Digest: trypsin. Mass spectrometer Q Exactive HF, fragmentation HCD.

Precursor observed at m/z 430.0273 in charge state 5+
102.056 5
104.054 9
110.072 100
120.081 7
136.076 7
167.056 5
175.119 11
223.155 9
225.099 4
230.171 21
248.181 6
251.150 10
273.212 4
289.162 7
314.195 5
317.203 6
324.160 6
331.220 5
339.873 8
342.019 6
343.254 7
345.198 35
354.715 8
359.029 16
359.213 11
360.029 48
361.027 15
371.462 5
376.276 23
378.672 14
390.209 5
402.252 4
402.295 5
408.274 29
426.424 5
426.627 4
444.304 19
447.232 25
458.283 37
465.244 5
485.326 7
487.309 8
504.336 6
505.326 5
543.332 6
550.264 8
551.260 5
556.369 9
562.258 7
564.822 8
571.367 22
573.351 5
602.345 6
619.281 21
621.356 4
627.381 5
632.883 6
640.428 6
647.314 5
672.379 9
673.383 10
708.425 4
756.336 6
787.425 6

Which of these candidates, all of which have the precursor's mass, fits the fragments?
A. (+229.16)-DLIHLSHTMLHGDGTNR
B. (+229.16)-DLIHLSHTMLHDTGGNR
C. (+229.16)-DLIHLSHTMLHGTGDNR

Select A ((+229.16)-DLIHLSHTMLHGDGTNR).

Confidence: 99%
Labelled peaks:
| m/z | ion |
|---|---|
| 110.072 | immonium H |
| 458.283 | b2 |
| 345.198 | b1 |
| 447.232 | y4 |
| 571.367 | b3 |
| 619.281 | y6 |
| 230.171 | tag ion |
| 378.672 | y7++ |
| 175.119 | y1 |
| 251.150 | internal IH |
| 104.054 | immonium M |
| 223.155 | internal IH-CO |
| 354.715 | b4++ |
| 564.822 | b8-H2O++ |
| 289.162 | y2 |
| 562.258 | y5 |
| 756.336 | y7 |
| 317.203 | a1 |
| 426.424 | precursor-H2O^5 |
| 551.260 | y10++ |
| 390.209 | y3 |
| 402.252 | b5-H2O++ |
| 708.425 | b4 |
| 225.099 | internal SH |
| 426.627 | precursor-H2O^5 M+1 |